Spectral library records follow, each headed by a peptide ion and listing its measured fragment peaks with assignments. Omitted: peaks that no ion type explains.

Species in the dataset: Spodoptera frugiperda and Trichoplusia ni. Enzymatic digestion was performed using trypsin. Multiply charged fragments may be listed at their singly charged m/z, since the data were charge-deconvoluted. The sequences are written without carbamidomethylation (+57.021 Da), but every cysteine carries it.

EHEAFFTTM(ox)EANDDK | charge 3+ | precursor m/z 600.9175
- (120.081,100) immonium F
- (129.102,28) y1-H2O
- (147.113,69) y1
- (180.081,18) y3-H2O++
- (249.101,23) b2-H2O
- (262.140,72) y2
- (449.179,33) b4-H2O
- (467.192,35) b4
- (491.217,22) y4
- (562.248,28) y5
- (596.247,28) b5-H2O
- (614.257,100) b5
- (691.294,100) y6
- (761.323,22) b6
- (838.332,70) y7
P(correct): 99%